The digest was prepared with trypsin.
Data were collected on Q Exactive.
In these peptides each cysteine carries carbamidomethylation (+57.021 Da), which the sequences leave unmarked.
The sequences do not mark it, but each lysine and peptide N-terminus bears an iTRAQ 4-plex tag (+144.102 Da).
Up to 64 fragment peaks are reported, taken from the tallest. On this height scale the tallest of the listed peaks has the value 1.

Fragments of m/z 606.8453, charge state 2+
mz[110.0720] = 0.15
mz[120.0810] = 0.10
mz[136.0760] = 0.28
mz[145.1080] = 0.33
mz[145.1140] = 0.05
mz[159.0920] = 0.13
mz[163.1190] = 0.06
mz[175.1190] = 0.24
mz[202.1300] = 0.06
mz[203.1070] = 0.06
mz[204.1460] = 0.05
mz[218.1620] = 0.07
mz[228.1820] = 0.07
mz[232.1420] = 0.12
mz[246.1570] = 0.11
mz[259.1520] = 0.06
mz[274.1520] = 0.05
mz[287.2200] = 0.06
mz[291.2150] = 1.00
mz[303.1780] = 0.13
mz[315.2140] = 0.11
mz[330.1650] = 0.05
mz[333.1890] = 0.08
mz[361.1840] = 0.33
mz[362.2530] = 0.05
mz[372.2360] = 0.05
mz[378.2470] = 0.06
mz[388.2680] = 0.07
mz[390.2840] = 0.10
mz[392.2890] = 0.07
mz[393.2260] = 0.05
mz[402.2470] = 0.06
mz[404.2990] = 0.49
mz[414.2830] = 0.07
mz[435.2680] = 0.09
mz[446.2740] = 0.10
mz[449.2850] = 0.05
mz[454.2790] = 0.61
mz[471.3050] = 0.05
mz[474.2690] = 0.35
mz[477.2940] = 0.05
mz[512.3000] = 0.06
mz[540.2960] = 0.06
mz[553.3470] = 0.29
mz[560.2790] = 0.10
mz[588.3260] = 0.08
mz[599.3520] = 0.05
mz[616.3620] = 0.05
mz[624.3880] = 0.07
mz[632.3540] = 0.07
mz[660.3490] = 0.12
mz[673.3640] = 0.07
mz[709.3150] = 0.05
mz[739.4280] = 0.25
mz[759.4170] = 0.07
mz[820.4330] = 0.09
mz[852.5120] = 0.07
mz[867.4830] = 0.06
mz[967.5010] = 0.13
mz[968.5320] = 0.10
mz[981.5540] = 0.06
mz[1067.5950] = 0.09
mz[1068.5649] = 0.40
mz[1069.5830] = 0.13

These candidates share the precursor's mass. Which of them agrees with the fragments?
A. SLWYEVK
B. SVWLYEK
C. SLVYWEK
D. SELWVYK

D (SELWVYK).

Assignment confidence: 99%
What each peak is:
mz,ion
291.2150,y_1
454.2790,y_2
553.3470,y_3
739.4280,y_4
852.5120,y_5
981.5540,y_6
232.1420,b_1
361.1840,b_2
474.2690,b_3
660.3490,b_4
759.4170,b_5
204.1460,a_1
333.1890,a_2
446.2740,a_3
632.3540,a_4
136.0760,immonium Y
159.0920,immonium W
145.1080,tag ion